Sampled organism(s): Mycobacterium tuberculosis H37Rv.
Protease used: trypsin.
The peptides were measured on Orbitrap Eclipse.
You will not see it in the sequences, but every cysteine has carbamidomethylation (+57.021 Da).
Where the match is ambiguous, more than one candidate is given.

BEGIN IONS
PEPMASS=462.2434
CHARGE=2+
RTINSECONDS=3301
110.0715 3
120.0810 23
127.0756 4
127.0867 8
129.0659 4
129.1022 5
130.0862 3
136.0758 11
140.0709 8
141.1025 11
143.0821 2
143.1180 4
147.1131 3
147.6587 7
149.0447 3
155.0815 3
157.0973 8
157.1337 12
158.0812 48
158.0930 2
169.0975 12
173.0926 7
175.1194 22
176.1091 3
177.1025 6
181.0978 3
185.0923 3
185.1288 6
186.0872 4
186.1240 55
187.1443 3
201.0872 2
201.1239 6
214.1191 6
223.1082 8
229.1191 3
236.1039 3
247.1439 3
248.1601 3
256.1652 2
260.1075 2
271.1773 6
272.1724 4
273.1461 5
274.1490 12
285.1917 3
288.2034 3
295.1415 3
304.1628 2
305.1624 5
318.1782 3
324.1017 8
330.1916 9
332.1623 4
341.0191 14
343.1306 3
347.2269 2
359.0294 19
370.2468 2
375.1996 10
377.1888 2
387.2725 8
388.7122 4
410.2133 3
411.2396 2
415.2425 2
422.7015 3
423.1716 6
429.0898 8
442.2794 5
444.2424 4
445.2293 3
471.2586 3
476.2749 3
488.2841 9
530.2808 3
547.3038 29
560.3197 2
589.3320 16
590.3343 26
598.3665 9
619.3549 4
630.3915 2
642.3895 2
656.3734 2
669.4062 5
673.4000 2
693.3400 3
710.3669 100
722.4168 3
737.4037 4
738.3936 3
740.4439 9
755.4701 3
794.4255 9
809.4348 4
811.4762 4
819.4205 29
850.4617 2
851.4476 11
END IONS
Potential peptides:
1. NVYCVIR (near certain, 99%)
Mods: only the fixed ones
Calculated mass: 922.4695 Da
Error: +3.0 ppm
Bond coverage: 6 of 6
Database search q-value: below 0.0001
Protein: Small ribosomal subunit protein uS10 (rpsJ, P9WH67)
Precursor neutral mass: 922.472 Da
Order taken from the database: none
Fragment annotation: y(1) = 175.12; y(2) = 288.20; y(3) = 387.27; y(4) = 547.30; y(5) = 710.37; y(6) = 809.43; b(2) = 214.12; y(1)-NH3 = 158.09; y(2)-NH3 = 271.18; y(3)-NH3 = 370.25; y(4)-NH3 = 530.28; y(5)-NH3 = 693.34; a(2) = 186.12; int VYC = 423.17; Imm-Y = 136.08
Apparently also in the isolation window: AGGFTLAER (2+), giving b(2) = 129.07; b(3) = 186.09; y(2) = 304.16; y(3) = 375.20; y(4) = 488.28; y(5) = 589.33